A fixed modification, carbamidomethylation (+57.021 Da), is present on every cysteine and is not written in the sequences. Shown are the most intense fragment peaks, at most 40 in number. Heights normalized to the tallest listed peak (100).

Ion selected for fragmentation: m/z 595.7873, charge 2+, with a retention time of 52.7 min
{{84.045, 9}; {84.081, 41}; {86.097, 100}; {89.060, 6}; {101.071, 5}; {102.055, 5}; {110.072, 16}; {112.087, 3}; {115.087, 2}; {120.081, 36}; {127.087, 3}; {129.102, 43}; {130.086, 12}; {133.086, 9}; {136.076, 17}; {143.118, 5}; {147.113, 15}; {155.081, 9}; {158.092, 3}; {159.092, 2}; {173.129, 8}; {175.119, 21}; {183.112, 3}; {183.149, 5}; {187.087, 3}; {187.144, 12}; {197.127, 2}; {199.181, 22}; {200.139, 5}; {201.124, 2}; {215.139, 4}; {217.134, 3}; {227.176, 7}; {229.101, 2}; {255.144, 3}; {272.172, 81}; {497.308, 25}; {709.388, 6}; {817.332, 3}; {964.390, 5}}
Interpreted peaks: 175.119 = y1, 272.172 = y2, 817.332 = y7, 227.176 = b2, 158.092 = y1-NH3, 255.144 = y2-NH3, 199.181 = a2, 84.045 = E-H2O immonium, 86.097 = L/I immonium, 102.055 = E immonium, 112.087 = R-NH3 immonium, 120.081 = F immonium
Candidate: ILFDEEGDPR
Probability: 90%
Modified residues: none
Elemental formula: C52H79N13O19
Monoisotopic mass: 1189.5615 Da
Share of listed intensity explained: 52%
Cleavages seen: 4 of 9
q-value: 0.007
Residues the ladder does not order: D4-D8

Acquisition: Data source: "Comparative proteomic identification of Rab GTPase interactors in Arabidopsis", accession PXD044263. The sample under study is from Arabidopsis thaliana. The sample: strain: Col-0; material: roots; treatment: naphthyl acetic acid; dose: 5 µM; time: 3 days after treatment (17 days growth); medium: 0.3x Murashige and Skoog, 1% sucrose, liquid; extract: anti-GFP co-immunoprecipitation of crosslinked microsomes. The sample was digested using trypsin. Data acquired on Q Exactive.